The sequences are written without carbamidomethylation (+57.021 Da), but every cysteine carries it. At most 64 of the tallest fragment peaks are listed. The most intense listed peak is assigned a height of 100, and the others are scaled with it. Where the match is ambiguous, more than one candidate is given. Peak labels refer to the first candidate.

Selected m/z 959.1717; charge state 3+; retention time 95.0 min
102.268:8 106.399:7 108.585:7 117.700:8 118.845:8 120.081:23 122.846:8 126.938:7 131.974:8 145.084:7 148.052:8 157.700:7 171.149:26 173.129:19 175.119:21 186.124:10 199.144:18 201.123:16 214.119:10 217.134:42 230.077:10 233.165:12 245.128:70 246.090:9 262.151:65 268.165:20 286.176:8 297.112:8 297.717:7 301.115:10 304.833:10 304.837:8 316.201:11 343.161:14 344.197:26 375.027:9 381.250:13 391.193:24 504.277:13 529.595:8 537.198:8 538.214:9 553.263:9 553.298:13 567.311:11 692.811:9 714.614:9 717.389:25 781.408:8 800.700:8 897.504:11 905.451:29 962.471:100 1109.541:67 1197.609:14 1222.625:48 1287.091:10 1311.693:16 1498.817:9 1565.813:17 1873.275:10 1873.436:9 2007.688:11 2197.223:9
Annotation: y1 175.119 | y2 262.151 | y3 391.193 | y4 504.277 | y6 717.389 | y8 905.451 | y9 962.471 | y10 1109.541 | y11 1222.625 | y14 1565.813 | b2 199.144 | b3 286.176 | b9 897.504 | b12 1197.609 | b3-H2O 268.165 | b4-H2O 381.250 | b6-H2O 553.298 | b8-NH3 781.408 | a2 171.149 | SI-CO internal 173.129 | NV-CO internal 186.124 | SI internal 201.123 | NV internal 214.119 | PF-CO internal 217.134 | ND internal 230.077 | PF internal 245.128 | MN internal 246.090 | AND internal 301.115 | DIN internal 343.161 | PFV internal 344.197 | F immonium 120.081
Ranked matches:
#1 VVSIGDINVANDLPFVLFGGMNVLESR (prob. 0.99)
Modifications: none
Formula: C129H207N33O39S
Theoretical neutral mass: 2874.4950 Da
Precursor error: -0.6 ppm
Share of listed intensity explained: 73%
Backbone bonds with an ion: 14 of 26
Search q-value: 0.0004
Organism: Escherichia coli
Neutral mass: 2874.493 Da

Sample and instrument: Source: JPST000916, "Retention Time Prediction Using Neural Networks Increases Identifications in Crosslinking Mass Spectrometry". Species: Escherichia coli. Recorded for this sample: strain: K-12 BW25113; material: cell lysate (soluble high molecular weight proteome); treatment: crosslinked with disuccinimidyl suberate; extract: SEC fractions pooled, SCX and hSAX fractionation; fraction: SCX 18, hSAX 10. Proteolysis was carried out with trypsin. Source instrument: Q Exactive.